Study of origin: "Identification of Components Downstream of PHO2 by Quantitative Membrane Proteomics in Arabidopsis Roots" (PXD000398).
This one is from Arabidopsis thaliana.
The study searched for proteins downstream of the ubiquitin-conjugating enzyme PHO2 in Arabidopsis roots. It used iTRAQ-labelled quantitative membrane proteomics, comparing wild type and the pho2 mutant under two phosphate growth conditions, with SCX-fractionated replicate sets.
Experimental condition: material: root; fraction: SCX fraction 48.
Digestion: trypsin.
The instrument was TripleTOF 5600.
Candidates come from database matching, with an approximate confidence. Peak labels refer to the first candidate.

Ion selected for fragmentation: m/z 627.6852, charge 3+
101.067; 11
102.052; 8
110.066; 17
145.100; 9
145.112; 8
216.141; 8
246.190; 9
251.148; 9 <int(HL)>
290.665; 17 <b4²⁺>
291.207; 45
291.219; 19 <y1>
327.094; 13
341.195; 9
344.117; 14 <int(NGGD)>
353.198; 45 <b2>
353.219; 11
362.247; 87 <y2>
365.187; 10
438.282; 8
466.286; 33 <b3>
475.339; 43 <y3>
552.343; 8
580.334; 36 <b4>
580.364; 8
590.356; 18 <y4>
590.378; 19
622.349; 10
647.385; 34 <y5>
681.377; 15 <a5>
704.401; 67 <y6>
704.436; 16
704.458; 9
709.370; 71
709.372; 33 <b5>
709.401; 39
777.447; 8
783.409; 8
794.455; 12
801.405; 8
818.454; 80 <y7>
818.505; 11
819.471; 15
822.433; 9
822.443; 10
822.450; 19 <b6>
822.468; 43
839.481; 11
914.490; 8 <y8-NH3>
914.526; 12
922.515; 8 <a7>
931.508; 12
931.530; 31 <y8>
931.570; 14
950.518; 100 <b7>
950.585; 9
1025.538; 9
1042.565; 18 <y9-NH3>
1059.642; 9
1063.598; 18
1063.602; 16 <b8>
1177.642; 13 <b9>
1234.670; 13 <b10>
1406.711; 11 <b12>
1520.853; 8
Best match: [+144.1021]-AHLNEIQINGGDIAK[+144.1021], 99%
Modifications: an iTRAQ 4-plex tag on the N-terminus and an iTRAQ 4-plex tag on K15
Elemental formula: C76[13C]6H137N23[15N]2O25
Mass error: -1.2 ppm
Bonds covered: 13 of 14
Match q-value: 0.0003
Observed mass: 1880.034 Da
Residues the ladder does not order: A1-H2